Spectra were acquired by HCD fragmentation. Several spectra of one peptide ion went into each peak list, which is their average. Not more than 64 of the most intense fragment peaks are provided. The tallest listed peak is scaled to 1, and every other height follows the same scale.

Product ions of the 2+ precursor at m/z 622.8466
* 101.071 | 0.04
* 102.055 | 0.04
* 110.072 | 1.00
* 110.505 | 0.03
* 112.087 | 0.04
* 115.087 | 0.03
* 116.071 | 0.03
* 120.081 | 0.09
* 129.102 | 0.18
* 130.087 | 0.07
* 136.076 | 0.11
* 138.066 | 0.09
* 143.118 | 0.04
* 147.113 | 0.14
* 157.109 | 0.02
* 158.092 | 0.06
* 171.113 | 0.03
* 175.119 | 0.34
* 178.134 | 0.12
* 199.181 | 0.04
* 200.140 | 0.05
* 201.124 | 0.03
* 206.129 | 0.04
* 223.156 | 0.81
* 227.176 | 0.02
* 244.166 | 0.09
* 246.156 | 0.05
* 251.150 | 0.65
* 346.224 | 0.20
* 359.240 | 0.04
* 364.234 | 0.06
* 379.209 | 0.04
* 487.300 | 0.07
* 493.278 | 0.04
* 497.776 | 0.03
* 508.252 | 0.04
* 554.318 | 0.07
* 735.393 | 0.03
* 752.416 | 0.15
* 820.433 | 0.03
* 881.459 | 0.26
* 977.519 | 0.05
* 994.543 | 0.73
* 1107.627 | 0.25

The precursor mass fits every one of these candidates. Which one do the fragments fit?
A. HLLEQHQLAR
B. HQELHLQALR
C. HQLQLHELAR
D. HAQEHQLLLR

A, peptide HLLEQHQLAR. b and y ions matched to peaks: 13 for A, 6 for B, 6 for C and 3 for D.

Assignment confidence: 0.99
Peak identities:
175.119: y1+
246.156: y2+
359.240: y3+
487.300: y4+
752.416: y6+
881.459: y7+
994.543: y8+
497.776: y8++
1107.627: y9+
554.318: y9++
251.150: b2+
364.234: b3+
493.278: b4+
157.109: y1-H2O+
158.092: y1-NH3+
735.393: y6-NH3+
977.519: y8-NH3+
346.224: b3-H2O+
223.156: a2+
199.181: internal LL-CO
227.176: internal LL
379.209: internal HQL
508.252: internal LEQH
101.071: imm Q
102.055: imm E
110.072: imm H
112.087: imm R-NH3